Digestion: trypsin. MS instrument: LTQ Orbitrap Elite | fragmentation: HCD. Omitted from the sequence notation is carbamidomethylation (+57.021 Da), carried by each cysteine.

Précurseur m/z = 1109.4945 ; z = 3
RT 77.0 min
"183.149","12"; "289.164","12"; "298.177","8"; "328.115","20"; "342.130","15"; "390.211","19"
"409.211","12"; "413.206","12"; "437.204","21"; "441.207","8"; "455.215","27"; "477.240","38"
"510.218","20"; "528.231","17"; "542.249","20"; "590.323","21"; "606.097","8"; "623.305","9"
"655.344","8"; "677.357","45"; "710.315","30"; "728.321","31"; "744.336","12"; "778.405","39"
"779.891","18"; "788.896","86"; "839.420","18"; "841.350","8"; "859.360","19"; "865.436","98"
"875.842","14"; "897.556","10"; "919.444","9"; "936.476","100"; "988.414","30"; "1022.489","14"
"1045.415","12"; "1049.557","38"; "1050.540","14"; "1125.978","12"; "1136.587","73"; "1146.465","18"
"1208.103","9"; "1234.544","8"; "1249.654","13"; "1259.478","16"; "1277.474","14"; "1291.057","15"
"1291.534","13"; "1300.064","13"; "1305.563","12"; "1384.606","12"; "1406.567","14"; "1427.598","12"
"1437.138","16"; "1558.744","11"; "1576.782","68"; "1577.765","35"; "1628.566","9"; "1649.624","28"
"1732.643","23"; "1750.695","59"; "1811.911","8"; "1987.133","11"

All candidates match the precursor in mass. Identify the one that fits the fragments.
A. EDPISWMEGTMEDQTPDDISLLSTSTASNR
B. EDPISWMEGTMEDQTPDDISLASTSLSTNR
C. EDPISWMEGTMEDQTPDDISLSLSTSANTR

EDPISWMEGTMEDQTPDDISLASTSLSTNR (B). For the b and y ions, the match counts are 21 for A, 27 for B and 21 for C.

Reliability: 99%
Fragment assignments:
  289.16 y2
  298.18 PIS internal
  328.12 PDD internal
  342.13 b3
  390.21 y3
  437.20 b4-H2O
  455.22 b4
  477.24 y4
  528.23 PDDIS internal
  542.25 b5
  590.32 y5
  677.36 y6
  710.32 b6-H2O
  728.32 b6
  744.34 PISWME internal
  778.41 y7
  779.89 y15-H2O++
  788.90 y15++
  839.42 y16++
  841.35 b7-H2O
  859.36 b7
  865.44 y8
  919.44 y9-NH3
  936.48 y9
  988.41 b8
  1045.42 b9
  1049.56 y10
  1136.59 y11
  1146.47 b10
  1234.54 y23++
  1249.65 y12
  1291.06 y24-H2O++
  1300.06 y24++
  1384.61 y25-NH3++
  1406.57 b12
  1558.74 y15-H2O
  1576.78 y15
  1649.62 b14
  1750.70 b15